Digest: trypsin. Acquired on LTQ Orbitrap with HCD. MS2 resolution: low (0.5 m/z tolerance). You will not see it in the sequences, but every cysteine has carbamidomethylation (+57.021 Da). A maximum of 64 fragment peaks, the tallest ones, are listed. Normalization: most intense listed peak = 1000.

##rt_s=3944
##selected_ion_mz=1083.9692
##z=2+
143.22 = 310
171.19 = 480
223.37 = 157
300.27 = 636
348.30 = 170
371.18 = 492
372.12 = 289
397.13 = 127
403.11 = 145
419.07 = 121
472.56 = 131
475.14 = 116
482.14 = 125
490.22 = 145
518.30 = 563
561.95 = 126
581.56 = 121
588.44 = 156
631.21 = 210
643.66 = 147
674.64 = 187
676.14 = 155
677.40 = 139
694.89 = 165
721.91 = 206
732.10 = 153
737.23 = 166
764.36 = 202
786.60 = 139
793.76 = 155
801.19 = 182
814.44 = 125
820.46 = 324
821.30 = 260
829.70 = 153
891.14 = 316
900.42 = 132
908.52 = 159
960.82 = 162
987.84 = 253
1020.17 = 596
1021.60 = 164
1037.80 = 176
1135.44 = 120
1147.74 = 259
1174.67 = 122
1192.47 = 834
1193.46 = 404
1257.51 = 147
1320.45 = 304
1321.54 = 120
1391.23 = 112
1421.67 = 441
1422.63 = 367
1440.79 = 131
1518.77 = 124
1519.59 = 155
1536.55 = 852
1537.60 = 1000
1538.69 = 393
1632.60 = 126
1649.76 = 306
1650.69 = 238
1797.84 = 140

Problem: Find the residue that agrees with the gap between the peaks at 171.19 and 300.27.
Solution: Gap: 129.08 | Match: glutamate (E) | Residue mass: 129.04

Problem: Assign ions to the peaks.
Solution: 820.46 = y6; 891.14 = y7; 1020.17 = y8; 1135.44 = y9; 1192.47 = y10; 1320.45 = y11; 1421.67 = y12; 1536.55 = y13; 1649.76 = y14; 171.19 = b2; 300.27 = b3; 371.18 = b4; 518.30 = b5; 631.21 = b6; 1147.74 = b11; 1519.59 = y13-NH3; 1632.60 = y14-NH3; 143.22 = a2; 490.22 = a5; 1193.46 = y10 13C; 1321.54 = y11 13C; 1422.63 = y12 13C; 1537.60 = y13 13C; 1650.69 = y14 13C

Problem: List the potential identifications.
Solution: {"AVEAFIDTQGDEAEEEERE": "near certain, 99%"}

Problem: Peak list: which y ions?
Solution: y6, y7, y8, y9, y10, y11, y12, y13 and y14.

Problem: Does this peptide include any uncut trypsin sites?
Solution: Total missed: 1 (after R18).

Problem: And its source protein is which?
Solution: Major vault protein (mvp, Q6P3L0), residues 340 to 358.

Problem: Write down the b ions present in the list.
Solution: b2, b3, b4, b5, b6 and b11.